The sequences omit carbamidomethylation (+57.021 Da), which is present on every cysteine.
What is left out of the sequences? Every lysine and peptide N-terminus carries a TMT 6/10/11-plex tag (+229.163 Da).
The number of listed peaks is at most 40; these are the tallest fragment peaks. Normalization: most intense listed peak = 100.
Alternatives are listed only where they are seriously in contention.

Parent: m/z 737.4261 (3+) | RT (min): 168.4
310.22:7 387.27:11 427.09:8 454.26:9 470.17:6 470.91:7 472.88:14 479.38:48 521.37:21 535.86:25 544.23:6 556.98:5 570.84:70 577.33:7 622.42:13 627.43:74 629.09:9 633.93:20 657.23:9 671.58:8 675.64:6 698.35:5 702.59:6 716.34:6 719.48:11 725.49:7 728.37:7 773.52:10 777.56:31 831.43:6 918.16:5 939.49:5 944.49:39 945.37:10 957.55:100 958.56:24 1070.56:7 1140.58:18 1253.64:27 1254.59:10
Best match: DQVVCLPVLPSPVNSK
Probability correct: 99%
Modifications: only the fixed ones
Formula: C93[13C]8H170N22[15N]2O28S
Calculated mass: 2209.2546 Da
Matched intensity: 80%
Species: Homo sapiens
Residues the ladder does not order: D1-V4, P10-S11, P12-V13, N14-S15
Annotation: 957.55 = y7, 627.43 = b9++, 570.84 = b8++, 479.38 = y7++, 944.49 = b6, 1253.64 = b9, 535.86 = y8++, 958.56 = y7 13C, 521.37 = b7++, 633.93 = y10++, 1140.58 = b8, 472.88 = b6++, 387.27 = y5++, 719.48 = b11++, 1254.59 = b9 13C, 773.52 = y5, 945.37 = b6 13C, 671.58 = b4, 1070.56 = y8, 577.33 = y3, 831.43 = b5, 544.23 = a3, 918.16 = b15++, 939.49 = y7-H2O

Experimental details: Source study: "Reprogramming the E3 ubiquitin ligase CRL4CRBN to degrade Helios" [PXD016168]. Sample source (organism): Homo sapiens. Experimental condition: run type: fraction series; strain: Jurkat; material: cells; health: T-cell acute lymphoblastic leukemia cell line; time: 4 hours; tmt channels: vehicle (DMSO) x3, ALV1 1 µM, ALV2 1 µM; fraction: 6. The proteins had been digested by trypsin. How were the spectra acquired? On Orbitrap Fusion Lumos, using CID. Low-resolution MS/MS; allow 0.5 m/z on fragment masses.